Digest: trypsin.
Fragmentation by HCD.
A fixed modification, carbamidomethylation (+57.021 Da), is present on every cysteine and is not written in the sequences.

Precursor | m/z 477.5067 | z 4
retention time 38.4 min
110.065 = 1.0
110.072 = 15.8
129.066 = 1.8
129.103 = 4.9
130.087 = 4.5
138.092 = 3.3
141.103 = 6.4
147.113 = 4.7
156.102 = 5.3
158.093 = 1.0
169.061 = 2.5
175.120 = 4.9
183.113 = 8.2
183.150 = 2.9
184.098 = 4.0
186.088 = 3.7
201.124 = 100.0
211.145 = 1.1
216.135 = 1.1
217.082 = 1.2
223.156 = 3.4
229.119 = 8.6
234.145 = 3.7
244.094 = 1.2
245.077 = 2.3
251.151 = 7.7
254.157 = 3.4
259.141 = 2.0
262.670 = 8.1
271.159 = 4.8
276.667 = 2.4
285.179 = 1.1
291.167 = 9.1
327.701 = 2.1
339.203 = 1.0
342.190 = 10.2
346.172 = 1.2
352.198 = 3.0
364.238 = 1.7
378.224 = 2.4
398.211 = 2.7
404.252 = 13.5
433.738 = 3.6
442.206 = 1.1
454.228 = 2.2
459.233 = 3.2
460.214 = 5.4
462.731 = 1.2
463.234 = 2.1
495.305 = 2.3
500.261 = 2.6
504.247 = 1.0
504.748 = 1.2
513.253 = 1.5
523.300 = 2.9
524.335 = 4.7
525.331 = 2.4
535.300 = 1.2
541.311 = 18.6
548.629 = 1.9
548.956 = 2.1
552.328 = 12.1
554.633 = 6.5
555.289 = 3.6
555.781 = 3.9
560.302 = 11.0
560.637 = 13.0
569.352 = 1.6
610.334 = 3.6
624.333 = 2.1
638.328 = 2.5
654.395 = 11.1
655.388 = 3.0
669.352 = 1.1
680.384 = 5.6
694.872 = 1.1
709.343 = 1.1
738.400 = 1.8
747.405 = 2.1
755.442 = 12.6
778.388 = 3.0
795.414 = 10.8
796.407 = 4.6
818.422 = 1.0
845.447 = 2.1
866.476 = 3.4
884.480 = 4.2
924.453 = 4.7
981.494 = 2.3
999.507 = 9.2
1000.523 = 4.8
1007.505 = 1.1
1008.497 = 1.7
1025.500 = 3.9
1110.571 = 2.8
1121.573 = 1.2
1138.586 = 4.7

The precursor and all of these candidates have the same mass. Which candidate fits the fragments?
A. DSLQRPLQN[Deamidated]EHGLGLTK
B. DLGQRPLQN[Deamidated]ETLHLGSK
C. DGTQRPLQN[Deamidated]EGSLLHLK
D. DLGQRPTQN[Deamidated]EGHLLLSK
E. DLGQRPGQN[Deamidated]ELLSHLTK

The answer is B. Matched ions (b and y): 1 for A, 17 for B, 1 for C, 6 for D and 5 for E.

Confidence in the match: 0.95
Fragment assignments: 110.07 immonium H | 129.10 y1-18 | 130.09 y1-17 | 147.11 y1 | 158.09 internal GQ-28 | 183.15 internal PL-28 | 186.09 internal GQ | 201.12 a2 | 211.15 internal PL | 216.14 y2-18 | 217.08 internal N[Deamidated]E-28 | 223.16 internal LH-28 | 229.12 b2 | 234.15 y2 | 244.09 internal QN[Deamidated] | 245.08 internal N[Deamidated]E | 251.15 internal LH | 271.16 y5^2+ | 291.17 y3 | 327.70 y6^2+ | 339.20 internal PLQ | 342.19 internal GQR | 352.20 internal TLH | 364.24 internal LHL | 378.22 y7^2+ | 404.25 y4 | 433.74 y8-18^2+ | 454.23 internal PLQN[Deamidated] | 495.31 internal QRPL | 500.26 y9^2+ | 523.30 y5-18 | 541.31 y5 | 555.29 y10-18^2+ | 555.78 y10-17^2+ | 560.30 y15^3+ | 560.64 y15^3+ iso1 | 654.40 y6 | 669.35 y12^2+ | 747.41 y13^2+ | 755.44 y7 | 866.48 y8-18 | 884.48 y8 | 981.49 y9-18 | 999.51 y9